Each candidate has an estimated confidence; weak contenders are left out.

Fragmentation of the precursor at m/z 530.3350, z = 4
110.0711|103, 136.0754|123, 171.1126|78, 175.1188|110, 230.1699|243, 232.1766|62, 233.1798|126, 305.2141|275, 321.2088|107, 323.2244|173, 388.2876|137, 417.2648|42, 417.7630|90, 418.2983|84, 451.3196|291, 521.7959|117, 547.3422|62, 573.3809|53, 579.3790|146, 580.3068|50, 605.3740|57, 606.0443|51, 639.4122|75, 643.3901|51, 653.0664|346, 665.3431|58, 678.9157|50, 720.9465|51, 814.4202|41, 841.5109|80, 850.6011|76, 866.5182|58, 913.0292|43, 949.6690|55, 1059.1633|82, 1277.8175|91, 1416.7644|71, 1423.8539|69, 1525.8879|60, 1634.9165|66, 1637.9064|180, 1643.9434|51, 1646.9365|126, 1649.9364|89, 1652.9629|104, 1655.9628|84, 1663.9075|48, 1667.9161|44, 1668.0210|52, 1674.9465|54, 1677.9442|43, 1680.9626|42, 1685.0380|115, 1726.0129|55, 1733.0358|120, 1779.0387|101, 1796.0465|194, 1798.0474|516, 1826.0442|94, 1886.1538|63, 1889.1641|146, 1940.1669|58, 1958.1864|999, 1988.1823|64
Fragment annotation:
* 451.3196 = y1+
* 579.3790 = y2+
* 841.5109 = y4+
* 418.2983 = b1+
* 850.6011 = b2+
* 949.6690 = b3+
* 1277.8175 = b6+
* 639.4122 = b6++
* 720.9465 = b7++
* 1668.0210 = b9+
* 573.3809 = b5-NH3++
* 1423.8539 = b7-NH3+
* 136.0754 = imm(Y)
* 305.2141 = whole tag
Interpretation: [TMTpro]-IK[TMTpro]VGRDYVQK[TMTpro]
P(correct): 0.99
Other candidates: none
PTMs: a TMTpro tag on the N-terminus, a TMTpro tag on K2 and a TMTpro tag on K10; Chemical formula: C78[13C]21H167N19[15N]6O24; Theoretical neutral mass: 2117.3142 Da; Precursor mass error: -1.6 ppm; Intensity explained: 20%; Bonds covered: 7 of 9; Residues whose order the peaks leave open: G4-D6

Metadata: Taxon: Mus musculus. Experimental condition: strain: C57BL/6J; genotype: wild type; mixed in run: ages 6, 15, 24 and 30 months. The digest was prepared with trypsin. Measurements were performed with Orbitrap Fusion Lumos as the instrument.